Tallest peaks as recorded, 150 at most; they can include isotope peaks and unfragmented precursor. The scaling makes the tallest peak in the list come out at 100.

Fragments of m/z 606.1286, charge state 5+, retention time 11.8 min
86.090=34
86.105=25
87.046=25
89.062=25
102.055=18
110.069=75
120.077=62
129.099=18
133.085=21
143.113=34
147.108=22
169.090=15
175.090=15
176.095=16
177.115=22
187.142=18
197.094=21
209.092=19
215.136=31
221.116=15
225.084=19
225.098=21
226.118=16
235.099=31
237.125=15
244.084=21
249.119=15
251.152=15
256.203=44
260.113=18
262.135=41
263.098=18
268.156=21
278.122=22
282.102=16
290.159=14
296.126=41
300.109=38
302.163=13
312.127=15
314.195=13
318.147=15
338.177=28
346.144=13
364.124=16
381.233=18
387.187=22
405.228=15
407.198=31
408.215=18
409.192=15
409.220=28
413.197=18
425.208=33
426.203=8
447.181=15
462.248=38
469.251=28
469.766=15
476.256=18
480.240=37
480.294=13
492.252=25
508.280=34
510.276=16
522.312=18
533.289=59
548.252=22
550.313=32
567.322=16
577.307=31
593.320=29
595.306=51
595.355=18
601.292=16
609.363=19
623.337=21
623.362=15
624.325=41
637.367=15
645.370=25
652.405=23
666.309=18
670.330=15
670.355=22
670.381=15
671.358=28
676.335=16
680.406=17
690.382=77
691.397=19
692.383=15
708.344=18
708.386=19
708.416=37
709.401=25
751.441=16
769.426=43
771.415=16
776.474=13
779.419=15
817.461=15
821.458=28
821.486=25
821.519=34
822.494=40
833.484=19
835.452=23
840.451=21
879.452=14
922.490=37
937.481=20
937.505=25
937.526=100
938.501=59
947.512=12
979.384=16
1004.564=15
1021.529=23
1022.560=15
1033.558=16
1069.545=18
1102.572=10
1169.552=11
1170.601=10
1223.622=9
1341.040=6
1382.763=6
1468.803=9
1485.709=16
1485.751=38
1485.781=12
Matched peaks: 690.38 is b6-H2O+; 110.07 is immonium H; 120.08 is immonium F; 533.29 is y5+; 595.31 is b5+; 256.20 is a2+; 769.43 is y7+; 262.14 is y2+; 462.25 is y4+; 708.42 is b6+; 922.49 is b26+++; 508.28 is b4+; 425.21 is int(LSHS); 577.31 is b5-H2O+; 593.32 is y11++; 409.22 is int(LASH); 469.25 is y9++; 937.51 is y9+; 821.49 is b7+; 1021.53 is y10-NH3+; 387.19 is int(ASLD); 670.36 is y6+; 840.45 is y8+; 476.26 is int(PAVHA); 680.41 is a6+; 567.32 is a5+; 312.13 is int(SHS); 447.18 is int(PSDF)
Peptide call: (+57.02)-LLSHSLLVTLASHLPSDFTPAVHASLDK
Confidence: long shot
Next best: -
Precursor neutral mass: 3025.607 Da

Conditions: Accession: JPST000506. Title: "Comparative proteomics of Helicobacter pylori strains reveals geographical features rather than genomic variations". Bacterial cell lysates digested with trypsin, with phosphopeptide analysis; LC-MS/MS on Q Exactive and TripleTOF 5600 instruments. Recorded for this sample: organism: Helicobacter pylori. Digested with trypsin.